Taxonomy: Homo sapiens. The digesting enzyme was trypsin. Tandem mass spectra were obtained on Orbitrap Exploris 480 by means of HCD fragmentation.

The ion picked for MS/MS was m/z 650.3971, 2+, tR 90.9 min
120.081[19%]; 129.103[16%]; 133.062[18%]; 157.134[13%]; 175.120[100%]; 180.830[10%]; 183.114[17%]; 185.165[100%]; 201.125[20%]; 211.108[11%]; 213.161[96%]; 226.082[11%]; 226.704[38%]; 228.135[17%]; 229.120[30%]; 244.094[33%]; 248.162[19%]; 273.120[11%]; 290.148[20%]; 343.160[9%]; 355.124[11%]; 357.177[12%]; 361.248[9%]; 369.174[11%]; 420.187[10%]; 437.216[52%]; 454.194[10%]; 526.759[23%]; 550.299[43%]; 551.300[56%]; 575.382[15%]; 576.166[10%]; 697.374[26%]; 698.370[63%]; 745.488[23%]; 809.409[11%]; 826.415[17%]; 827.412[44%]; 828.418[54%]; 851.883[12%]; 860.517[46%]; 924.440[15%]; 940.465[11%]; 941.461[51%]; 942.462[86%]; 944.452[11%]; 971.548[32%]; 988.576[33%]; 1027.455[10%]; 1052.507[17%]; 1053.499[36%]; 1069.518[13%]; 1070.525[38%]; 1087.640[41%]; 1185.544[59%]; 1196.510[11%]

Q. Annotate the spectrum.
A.
129.103,y1-H2O+
185.165,a2+
213.161,b2+
248.162,y2+
361.248,y3+
575.382,y5+
745.488,y7+
860.517,y8+
971.548,y9-NH3+
988.576,y9+
1087.640,y10+

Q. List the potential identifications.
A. IVVQDGITLITK
How sure: 99%